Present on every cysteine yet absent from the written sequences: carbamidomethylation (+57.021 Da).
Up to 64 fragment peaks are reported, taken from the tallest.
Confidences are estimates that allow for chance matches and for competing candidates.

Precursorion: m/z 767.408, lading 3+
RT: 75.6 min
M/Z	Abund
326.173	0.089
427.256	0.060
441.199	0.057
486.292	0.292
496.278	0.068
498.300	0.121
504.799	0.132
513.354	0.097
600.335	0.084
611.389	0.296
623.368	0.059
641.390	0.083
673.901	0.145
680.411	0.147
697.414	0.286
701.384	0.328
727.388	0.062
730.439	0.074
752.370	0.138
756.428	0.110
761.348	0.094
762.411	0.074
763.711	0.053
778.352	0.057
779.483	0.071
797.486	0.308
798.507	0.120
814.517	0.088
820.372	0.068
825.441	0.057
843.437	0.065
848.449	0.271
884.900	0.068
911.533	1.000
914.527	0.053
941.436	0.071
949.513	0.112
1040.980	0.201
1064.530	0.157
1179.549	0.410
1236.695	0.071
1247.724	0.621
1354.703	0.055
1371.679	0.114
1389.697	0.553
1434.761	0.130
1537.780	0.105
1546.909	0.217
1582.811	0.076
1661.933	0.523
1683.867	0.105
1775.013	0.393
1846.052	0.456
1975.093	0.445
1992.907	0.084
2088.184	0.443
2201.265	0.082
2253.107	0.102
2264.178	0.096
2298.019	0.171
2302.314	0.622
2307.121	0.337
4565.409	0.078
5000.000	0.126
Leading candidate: RVEIISVNPLDDTFTNPELK
Est. probability: 99%
Theoretical neutral mass: 2299.2060 Da; Intensity explained: 42%; Cleavages seen: 12 of 19; Observed mass: 2299.202 Da; Stretches of unproven order: R1-I4, S6-V7, P17-K20
Peak annotations:
  911.533 b8
  1389.697 y12
  1179.549 y10
  701.384 y6
  797.486 b7
  611.389 b5
  486.292 y4
  848.449 y7
  1064.530 y9
  680.411 b6-H2O
  752.370 y13^2+
  504.799 b9^2+
  1434.761 b13-H2O
  498.300 b4
  1371.679 y12-H2O
  949.513 y8
  1683.867 b15-NH3
  326.173 int(PLD)
  600.335 y5
  1582.811 b14-NH3
  1236.695 b11
  779.483 b7-H2O
  496.278 b9-NH3^2+
  441.199 int(PLDD)

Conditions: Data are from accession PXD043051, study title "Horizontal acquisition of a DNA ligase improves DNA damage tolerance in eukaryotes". The material is from Adineta vaga. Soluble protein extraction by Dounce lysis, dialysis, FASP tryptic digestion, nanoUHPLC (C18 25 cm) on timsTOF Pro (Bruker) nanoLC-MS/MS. Sample details: material: whole animal soluble protein extract. Digestion of the proteins employed trypsin. MS/MS acquired on timsTOF Pro.